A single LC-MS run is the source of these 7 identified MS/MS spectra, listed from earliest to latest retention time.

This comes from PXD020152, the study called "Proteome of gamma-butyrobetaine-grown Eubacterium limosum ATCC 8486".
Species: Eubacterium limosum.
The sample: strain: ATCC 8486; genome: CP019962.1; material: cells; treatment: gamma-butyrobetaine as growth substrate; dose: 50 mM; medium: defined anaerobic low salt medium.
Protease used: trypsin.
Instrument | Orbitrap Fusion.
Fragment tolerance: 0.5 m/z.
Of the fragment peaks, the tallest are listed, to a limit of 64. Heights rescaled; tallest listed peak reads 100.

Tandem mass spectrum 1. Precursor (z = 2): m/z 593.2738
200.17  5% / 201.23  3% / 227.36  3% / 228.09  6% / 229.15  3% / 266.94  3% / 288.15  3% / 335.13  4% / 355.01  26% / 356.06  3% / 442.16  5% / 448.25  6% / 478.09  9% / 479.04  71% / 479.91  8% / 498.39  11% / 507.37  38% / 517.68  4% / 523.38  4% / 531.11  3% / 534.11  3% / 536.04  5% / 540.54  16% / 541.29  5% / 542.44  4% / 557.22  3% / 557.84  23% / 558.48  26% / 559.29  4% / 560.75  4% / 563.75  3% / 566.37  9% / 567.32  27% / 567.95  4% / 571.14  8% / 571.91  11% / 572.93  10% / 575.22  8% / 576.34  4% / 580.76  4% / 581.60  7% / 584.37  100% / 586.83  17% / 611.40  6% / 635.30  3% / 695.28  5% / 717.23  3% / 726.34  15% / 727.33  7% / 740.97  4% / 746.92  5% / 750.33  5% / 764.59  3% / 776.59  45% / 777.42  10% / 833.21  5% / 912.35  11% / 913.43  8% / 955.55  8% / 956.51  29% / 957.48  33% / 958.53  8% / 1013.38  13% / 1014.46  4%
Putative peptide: TATWDYIC[+57.0215]R - almost certain, 99%
Elemental formula: C52H76N14O16S
Order taken from the database: T1-A2, C8-R9
Peak identities: y2 335.13, y3 448.25, y4 611.40, y5 726.34, y6 912.35, y7 1013.38, y7^2 507.37, b5 575.22, y7-H2O^2 498.39, b4-H2O 442.16, b5-H2O 557.22, b7-H2O 833.21, precursor-H2O^2 584.37, b5+i 576.34, y5+i 727.33, y7+i 1014.46

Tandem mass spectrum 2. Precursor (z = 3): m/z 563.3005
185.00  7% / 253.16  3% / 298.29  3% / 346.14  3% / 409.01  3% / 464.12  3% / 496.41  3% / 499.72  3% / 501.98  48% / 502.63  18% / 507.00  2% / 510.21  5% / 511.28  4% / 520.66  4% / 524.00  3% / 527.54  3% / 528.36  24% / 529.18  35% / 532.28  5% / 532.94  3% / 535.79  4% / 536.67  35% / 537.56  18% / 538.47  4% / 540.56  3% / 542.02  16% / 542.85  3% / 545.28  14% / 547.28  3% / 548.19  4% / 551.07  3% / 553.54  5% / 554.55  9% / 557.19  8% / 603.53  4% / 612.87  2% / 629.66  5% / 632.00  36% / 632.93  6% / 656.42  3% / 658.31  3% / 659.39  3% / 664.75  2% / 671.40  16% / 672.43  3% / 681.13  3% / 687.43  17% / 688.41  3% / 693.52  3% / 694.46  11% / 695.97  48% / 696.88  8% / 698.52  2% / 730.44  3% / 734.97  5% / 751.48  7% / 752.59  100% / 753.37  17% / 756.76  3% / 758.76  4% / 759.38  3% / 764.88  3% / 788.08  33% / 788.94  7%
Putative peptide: IAIQGEM[+15.9949]LSAGHFGIK - almost certain, 99%
Elemental formula: C75H122N20O22S
Source protein: Methylenetetrahydrofolate reductase (B2M23_04865, A0AAC9QY83)
Order taken from the database: G5-M7, L8-A10, G11-K16
Peak identities: y6 658.31, y12^2 632.00, y13^2 695.97, y14^2 752.59, y14^3 501.98, y15^2 788.08, b2 185.00, b3 298.29, b7 759.38

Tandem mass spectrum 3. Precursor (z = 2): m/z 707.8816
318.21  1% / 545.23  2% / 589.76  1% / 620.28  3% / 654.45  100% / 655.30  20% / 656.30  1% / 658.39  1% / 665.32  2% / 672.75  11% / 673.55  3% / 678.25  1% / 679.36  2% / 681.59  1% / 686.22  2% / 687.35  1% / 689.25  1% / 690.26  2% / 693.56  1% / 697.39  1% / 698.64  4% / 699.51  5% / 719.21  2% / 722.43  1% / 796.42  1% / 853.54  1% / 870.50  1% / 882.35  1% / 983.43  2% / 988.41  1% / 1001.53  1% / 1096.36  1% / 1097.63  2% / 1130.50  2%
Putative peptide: NGIETELIQVGNK - highly likely, 90%
Elemental formula: C60H103N17O22
Source protein: Flavodoxin family protein (B2M23_09710, A0AAC9QUH4)
Order taken from the database: N1-I3, E4-I8, Q9-V10, G11-K13
Peak identities: y5 545.23, y10 1130.50, b10 1097.63

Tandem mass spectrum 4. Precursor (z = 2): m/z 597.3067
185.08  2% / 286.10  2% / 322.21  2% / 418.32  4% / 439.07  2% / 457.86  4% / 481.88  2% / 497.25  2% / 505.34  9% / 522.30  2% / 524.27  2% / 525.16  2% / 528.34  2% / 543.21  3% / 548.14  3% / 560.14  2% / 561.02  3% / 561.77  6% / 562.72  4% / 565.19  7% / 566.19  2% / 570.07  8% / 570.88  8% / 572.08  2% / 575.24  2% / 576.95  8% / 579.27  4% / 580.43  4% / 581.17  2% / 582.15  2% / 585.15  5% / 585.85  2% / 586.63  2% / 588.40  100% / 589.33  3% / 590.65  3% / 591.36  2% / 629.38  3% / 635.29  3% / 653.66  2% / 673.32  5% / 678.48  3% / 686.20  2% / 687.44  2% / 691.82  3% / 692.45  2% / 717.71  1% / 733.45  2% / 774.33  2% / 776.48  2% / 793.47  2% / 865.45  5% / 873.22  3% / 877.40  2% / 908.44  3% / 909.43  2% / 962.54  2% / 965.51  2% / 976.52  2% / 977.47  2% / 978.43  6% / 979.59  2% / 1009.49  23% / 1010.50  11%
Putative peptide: ALTDDLFEAAK - almost certain, 99%
Elemental formula: C53H84N12O19
Order taken from the database: A1-L2, E8-A9, A10-K11
Peak identities: y4 418.32, y5 565.19, y6 678.48, y7 793.47, y8 908.44, y9 1009.49, y9^2 505.34, b2 185.08, b3 286.10, b6 629.38, b9 976.52, precursor-H2O^2 588.40, y5+i 566.19, y8+i 909.43, y9+i 1010.50

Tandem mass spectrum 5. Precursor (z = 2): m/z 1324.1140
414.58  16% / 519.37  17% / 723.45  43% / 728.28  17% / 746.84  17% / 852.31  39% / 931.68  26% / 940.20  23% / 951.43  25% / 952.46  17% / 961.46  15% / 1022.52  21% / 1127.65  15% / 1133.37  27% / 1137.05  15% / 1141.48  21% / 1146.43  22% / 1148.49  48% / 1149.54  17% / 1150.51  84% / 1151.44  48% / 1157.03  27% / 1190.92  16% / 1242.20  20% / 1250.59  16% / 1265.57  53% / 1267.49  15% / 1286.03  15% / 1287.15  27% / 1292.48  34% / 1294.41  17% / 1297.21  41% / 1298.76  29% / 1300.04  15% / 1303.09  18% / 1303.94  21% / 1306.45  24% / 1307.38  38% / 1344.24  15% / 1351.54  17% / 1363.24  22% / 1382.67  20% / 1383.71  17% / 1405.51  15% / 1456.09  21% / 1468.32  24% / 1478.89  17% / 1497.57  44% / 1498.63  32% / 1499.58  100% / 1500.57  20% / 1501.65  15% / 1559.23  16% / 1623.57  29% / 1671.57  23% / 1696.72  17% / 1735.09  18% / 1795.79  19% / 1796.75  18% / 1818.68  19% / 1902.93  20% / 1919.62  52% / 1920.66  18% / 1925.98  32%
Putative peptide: IKDGAQDTFGDAYDQAVEYGENLK - almost certain, 99%
Elemental formula: C115H171N29O43
Order taken from the database: K2-D3, G4-D7, G10-D11, A12-Y13, Y19-K24
Peak identities: y6 723.45, y7 852.31, y8 951.43, y9 1022.52, y10 1150.51, y11 1265.57, y13 1499.58, y15 1671.57, y16 1818.68, y17 1919.62, y21^2 1146.43, y23^2 1267.49, b7 728.28, b11 1148.49, b13 1382.67, b14 1497.57, b16 1696.72, b17 1795.79, y21-H2O^2 1137.05, y8+i 952.46, b11+i 1149.54, y10+i 1151.44, b13+i 1383.71, b14+i 1498.63, y13+i 1500.57, b17+i 1796.75, y17+i 1920.66

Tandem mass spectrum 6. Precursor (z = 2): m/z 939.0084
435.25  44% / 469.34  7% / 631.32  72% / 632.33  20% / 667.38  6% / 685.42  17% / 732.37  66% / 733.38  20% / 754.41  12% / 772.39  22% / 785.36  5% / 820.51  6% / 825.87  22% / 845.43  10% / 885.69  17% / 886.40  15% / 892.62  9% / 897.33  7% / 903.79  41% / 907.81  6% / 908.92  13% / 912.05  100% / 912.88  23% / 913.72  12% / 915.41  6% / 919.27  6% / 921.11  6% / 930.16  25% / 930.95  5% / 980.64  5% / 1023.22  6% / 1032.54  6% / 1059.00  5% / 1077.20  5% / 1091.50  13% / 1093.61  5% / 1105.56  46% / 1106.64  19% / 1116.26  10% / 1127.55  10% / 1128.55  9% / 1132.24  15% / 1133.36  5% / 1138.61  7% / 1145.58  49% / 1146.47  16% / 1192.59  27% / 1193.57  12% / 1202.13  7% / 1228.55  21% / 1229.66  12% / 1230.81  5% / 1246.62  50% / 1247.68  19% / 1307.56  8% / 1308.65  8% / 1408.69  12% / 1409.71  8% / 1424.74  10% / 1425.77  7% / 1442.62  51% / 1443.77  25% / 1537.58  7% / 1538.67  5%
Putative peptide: LLIETDSPYLTPVPYR - almost certain, 99%
Elemental formula: C88H137N19O26
Order taken from the database: P8-Y9, P12-V13, P14-R16
Peak identities: y3 435.25, y5 631.32, y6 732.37, y7 845.43, y9 1105.56, y10 1192.59, y11 1307.56, y12 1408.69, y13 1537.58, y14^2 825.87, b4 469.34, b6 685.42, b7 772.39, b9 1032.54, b10 1145.58, b11 1246.62, b13 1442.62, b6-H2O 667.38, b7-H2O 754.41, b10-H2O 1127.55, b11-H2O 1228.55, b13-H2O 1424.74, precursor-H2O^2 930.16, y5+i 632.33, y6+i 733.38, y9+i 1106.64, b10-H2O+i 1128.55, b10+i 1146.47, y10+i 1193.57, b11-H2O+i 1229.66, b11+i 1247.68, y11+i 1308.65, y12+i 1409.71, b13+i 1443.77, y13+i 1538.67

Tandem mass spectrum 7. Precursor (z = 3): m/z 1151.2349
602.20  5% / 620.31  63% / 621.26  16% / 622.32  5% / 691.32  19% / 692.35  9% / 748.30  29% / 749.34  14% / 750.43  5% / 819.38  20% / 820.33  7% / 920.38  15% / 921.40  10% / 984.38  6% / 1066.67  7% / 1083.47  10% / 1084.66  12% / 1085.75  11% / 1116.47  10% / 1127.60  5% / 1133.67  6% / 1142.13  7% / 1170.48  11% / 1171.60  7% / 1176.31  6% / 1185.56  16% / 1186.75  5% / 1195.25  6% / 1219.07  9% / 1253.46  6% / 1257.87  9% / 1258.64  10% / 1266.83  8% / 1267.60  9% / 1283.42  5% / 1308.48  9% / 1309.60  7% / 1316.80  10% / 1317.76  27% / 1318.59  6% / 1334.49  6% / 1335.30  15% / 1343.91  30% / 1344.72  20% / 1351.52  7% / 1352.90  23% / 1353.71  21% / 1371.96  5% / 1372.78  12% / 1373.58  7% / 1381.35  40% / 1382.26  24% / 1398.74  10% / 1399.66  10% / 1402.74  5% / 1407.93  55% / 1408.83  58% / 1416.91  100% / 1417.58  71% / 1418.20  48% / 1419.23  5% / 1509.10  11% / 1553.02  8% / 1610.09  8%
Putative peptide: DLETMNALVDPNKAEIVLSDISYTAGAPSSDSK - highly likely, 90%
Elemental formula: C147H239N37O56S
Source protein: Lipoprotein (B2M23_08570, A0AAC9W2D7)
Order taken from the database: D1-S19, D20-I21, P28-S29, S30-D31, S32-K33
Peak identities: y6 620.31, y7 691.32, y8 748.30, y9 819.38, y10 920.38, y11 1083.47, y12 1170.48, y14 1398.74, b22^2 1185.56, b23^2 1266.83, b25^2 1352.90, b26^2 1381.35, b27^2 1416.91, b29^2 1509.10, b31^2 1610.09, y6-H2O 602.20, b27-H2O^2 1407.93, y6+i 621.26, y7+i 692.35, y8+i 749.34, y9+i 820.33, y10+i 921.40, y12+i 1171.60, y14+i 1399.66